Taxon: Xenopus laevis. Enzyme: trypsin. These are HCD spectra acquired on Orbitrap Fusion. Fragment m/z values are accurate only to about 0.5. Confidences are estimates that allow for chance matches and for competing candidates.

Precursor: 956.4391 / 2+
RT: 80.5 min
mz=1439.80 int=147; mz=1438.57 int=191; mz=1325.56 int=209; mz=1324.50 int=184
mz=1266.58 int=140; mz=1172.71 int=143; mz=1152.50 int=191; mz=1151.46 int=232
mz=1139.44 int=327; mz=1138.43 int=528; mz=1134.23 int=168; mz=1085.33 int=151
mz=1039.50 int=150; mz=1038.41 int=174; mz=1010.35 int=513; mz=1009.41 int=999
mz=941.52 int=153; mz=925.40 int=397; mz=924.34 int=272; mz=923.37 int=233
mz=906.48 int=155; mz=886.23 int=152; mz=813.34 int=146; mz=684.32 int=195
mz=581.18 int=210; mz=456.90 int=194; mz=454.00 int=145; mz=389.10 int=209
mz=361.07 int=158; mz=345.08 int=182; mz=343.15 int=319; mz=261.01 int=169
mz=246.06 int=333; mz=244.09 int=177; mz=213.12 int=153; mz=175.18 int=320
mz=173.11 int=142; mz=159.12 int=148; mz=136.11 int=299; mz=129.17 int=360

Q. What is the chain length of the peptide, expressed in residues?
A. Peptide length = 15 residues.

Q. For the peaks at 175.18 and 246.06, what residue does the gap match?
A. Gap of 70.88 observed, consistent with residue mass 71.04 for alanine (A).

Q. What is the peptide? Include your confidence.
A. MNVENWEPVEYFQAR
ID confidence: 0.99
Other possibilities: -

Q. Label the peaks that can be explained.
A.
136.11 → imm(Y)
159.12 → imm(W)
175.18 → y1
246.06 → y2
345.08 → b3
684.32 → y5
813.34 → y6
886.23 → b7-NH3
1009.41 → y8
1010.35 → y8 13C
1138.43 → y9
1139.44 → y9 13C
1324.50 → y10
1438.57 → y11

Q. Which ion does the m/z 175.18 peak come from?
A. m/z 175.18 = y1; the last residue (R), charge 1+.

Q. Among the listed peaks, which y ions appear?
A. y1, y2, y5, y6, y8, y9, y10 and y11.

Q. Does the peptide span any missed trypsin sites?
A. None were missed.